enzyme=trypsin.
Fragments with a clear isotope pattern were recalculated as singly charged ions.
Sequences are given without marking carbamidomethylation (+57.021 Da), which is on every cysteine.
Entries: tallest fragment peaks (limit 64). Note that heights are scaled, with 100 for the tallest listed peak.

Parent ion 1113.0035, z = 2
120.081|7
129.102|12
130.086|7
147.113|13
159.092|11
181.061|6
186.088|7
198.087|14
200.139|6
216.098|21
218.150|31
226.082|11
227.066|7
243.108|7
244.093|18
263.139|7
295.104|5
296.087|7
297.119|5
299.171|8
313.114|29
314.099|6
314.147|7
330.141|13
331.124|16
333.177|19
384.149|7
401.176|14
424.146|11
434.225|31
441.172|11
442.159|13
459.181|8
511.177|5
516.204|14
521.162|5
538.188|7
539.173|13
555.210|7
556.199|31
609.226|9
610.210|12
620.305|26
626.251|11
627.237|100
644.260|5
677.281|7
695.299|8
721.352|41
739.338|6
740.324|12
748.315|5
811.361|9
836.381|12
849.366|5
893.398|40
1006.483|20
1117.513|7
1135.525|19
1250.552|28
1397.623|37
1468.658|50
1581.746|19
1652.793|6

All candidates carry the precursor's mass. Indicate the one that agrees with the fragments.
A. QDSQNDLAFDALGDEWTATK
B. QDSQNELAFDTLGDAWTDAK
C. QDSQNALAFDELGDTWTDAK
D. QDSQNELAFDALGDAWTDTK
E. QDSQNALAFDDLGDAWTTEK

The answer is C. Counting the matched b and y ions gives 5 for A, 9 for B, 19 for C, 9 for D and 11 for E.

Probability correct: 0.99
Annotation:
120.081 → Imm-F
129.102 → y1-H2O
130.086 → y1-NH3
147.113 → y1
159.092 → Imm-W
186.088 → internal-NA
200.139 → y2-H2O
216.098 → a2
218.150 → y2
226.082 → b2-H2O
227.066 → b2-NH3
243.108 → internal-QN
244.093 → b2
299.171 → internal-NAL
313.114 → b3-H2O
314.099 → b3-NH3
314.147 → internal-QNA
330.141 → internal-SQN
331.124 → b3
333.177 → y3
401.176 → internal-SQNA
434.225 → y4
441.172 → b4-H2O
442.159 → b4-NH3
459.181 → b4
555.210 → b5-H2O
556.199 → b5-NH3
620.305 → y5
626.251 → b6-H2O
627.237 → b6-NH3
644.260 → b6
721.352 → y6
739.338 → b7-H2O
740.324 → b7-NH3
811.361 → b8-NH3
836.381 → y7
893.398 → y8
1006.483 → y9
1117.513 → y10-H2O
1135.525 → y10
1250.552 → y11
1397.623 → y12
1468.658 → y13
1581.746 → y14
1652.793 → y15